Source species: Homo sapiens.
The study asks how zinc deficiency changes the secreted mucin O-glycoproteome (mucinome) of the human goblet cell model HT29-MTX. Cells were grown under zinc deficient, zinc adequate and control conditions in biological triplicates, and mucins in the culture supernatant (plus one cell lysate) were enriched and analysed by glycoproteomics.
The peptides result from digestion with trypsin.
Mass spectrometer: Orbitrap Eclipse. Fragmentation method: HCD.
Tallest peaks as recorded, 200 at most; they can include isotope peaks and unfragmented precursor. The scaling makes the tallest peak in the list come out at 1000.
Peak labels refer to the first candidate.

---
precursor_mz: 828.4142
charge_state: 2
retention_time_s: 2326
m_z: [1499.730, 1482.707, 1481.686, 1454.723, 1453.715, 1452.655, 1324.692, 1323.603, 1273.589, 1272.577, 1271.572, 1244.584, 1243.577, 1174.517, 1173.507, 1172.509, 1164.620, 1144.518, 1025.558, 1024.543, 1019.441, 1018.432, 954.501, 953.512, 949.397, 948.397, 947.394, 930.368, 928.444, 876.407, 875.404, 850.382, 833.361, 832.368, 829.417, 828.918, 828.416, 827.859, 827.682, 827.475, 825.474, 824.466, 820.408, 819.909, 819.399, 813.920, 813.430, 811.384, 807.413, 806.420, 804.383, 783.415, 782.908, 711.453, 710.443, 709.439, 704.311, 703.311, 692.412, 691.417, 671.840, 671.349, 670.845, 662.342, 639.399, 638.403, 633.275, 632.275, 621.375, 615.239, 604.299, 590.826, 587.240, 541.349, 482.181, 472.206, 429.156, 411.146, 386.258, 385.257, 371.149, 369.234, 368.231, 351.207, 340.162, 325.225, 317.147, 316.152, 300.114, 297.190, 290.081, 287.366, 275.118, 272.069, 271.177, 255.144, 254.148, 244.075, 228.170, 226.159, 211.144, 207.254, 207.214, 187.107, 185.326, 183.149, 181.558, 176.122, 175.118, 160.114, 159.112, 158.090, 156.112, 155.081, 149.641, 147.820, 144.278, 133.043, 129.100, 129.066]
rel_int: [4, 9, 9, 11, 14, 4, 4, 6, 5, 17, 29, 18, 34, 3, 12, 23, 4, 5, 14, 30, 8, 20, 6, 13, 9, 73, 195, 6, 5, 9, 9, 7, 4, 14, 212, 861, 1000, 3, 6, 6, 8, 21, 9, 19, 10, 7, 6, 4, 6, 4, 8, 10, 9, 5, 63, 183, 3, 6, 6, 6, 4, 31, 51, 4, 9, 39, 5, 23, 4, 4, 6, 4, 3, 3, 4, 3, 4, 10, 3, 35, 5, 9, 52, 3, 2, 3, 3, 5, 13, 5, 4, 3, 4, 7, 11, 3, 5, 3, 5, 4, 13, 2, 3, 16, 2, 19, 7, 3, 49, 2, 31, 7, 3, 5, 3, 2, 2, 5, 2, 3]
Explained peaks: 175.118 y(1), 385.257 y(3), 541.349 y(5), 638.403 y(6), 709.439 y(7), 824.466 y(8), 953.512 y(9), 1024.543 y(10), 590.826 y(11)^2, 670.845 y(12)^2, 187.107 b(2), 316.152 b(3), 632.275 b(5), 703.311 b(6), 832.368 b(7), 947.394 b(8), 1018.432 b(9), 1172.509 b(11), 1271.572 b(12), 158.090 y(1)-NH3, 271.177 y(2)-NH3, 368.231 y(3)-NH3, 621.375 y(6)-NH3, 692.412 y(7)-NH3, 662.342 y(12)-NH3^2, 930.368 b(8)-NH3, 159.112 a(2), 1144.518 a(11), 1243.577 a(12), 819.399 prec-H2O^2, 819.909 prec-NH3^2, 828.416 prec^2, 155.081 internal PG, 183.149 internal PL-CO, 211.144 internal PL, 272.069 internal EC(cam)-H2O, 290.081 internal EC(cam), 351.207 internal PGVP, 133.043 imm C(cam), 160.114 a(2) isotope, 176.122 y(1) isotope, 369.234 y(3)-NH3 isotope, 386.258 y(3) isotope, 633.275 b(5) isotope, 671.349 y(12)^2 isotope, 704.311 b(6) isotope, 710.443 y(7) isotope, 711.453 y(7) 2nd isotope, 820.408 prec-NH3^2 isotope, 825.474 y(8) isotope, 828.918 prec^2 isotope, 829.417 prec^2 2nd isotope, 948.397 b(8) isotope, 949.397 b(8) 2nd isotope, 1019.441 b(9) isotope, 1173.507 b(11) isotope, 1174.517 b(11) 2nd isotope, 1244.584 a(12) isotope, 1272.577 b(12) isotope, 1273.589 b(12) 2nd isotope
Peptide call: SVEC(cam)RAEDAPGVPLR (firm)
Modified residues: carbamidomethylation on C4
Theoretical neutral mass: 1654.8097 Da
Precursor mass error: +2.5 ppm
Matched intensity: 91%
Backbone bonds with an ion: 12 of 14
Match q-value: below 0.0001
Residues whose order the peaks leave open: S1-V2, P13-L14